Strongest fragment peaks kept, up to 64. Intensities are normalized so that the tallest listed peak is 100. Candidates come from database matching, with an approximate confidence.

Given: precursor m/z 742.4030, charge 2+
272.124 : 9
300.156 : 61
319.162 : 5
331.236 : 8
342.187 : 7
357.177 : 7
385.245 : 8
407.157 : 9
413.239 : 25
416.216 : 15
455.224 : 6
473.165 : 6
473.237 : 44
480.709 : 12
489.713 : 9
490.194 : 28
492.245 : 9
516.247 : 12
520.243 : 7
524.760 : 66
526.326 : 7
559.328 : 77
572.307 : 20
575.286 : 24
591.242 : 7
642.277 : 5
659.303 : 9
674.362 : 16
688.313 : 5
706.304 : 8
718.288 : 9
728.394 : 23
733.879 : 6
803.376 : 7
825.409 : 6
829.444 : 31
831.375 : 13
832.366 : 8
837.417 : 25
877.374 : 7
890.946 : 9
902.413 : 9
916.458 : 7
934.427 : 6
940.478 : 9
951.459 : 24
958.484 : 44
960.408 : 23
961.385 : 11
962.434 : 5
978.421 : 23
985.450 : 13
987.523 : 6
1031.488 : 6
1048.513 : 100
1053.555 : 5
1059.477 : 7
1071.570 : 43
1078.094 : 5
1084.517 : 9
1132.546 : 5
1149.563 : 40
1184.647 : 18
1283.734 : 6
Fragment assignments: 319.162 -> y3 +N(+0.98)GK, 416.216 -> y4 +P, 473.237 -> y5 +G, 572.307 -> y6 +V, 728.394 -> y8 +GV, 829.444 -> y9 +T, 958.484 -> y10 +E, 1071.570 -> y11 +L, 1184.647 -> y12 +L, 1283.734 -> y13 +V, 300.156 -> b3 +AEV, 413.239 -> b4 +L, 526.326 -> b5 +L, 940.478 -> y10-H2O, 1053.555 -> y11-H2O, 385.245 -> a4
Assignment: AEVLLETGVVGPN(+0.98)GK
Match confidence: probable, 95%
Mods: deamidation on N13 | Theoretical neutral mass: 1482.7930 Da | Cleavages seen: 10 of 14 | Protein: Uncharacterized protein (MXAN_3989, Q1D5A4) | Protein positions: 153-167 | Observed mass: 1482.791 Da | Order not shown by the fragments: A1-E2, G8-V9, N13-K15

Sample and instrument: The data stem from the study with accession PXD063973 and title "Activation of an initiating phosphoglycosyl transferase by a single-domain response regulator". The sample originates from Myxococcus xanthus DK 1622. Conditions of this sample: strain: DK1622 background; material: cells. Peptides were produced with trypsin as the protease. Fragmentation by HCD; spectra measured on Orbitrap Exploris 480.